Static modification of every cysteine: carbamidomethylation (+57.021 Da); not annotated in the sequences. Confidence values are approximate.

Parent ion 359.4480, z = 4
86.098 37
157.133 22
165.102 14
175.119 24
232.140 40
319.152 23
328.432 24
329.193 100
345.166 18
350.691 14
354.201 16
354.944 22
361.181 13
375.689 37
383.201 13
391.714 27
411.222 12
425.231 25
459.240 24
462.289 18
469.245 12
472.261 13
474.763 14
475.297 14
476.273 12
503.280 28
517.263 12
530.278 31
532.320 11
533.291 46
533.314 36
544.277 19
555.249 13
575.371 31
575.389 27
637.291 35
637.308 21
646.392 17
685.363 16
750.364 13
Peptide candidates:
1) KNCPHIVVGTPGR | confident
Theoretical neutral mass: 1433.7562 Da; Precursor error: +4.7 ppm; Bond coverage: 7 of 12; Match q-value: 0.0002; From protein: Spliceosome RNA helicase DDX39B (DDX39B, Q13838); Location: 163-175; Stretches of unproven order: K1-H5, G9-T10
Explained peaks: 329.193 [y3], 232.140 [y2], 375.689 [b6^2], 86.098 [Imm-L/I], 637.291 [b5], 425.231 [b7^2], 175.119 [y1], 319.152 [b5^2], 354.944 [precursor-H2O^4], 165.102 [y3^2], 474.763 [b8^2], 750.364 [b6], 469.245 [y5-H2O]

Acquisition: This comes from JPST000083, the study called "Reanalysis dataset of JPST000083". Sample species: Homo sapiens. Proteins were cut into peptides with trypsin. Tandem mass spectra were obtained on TripleTOF 5600.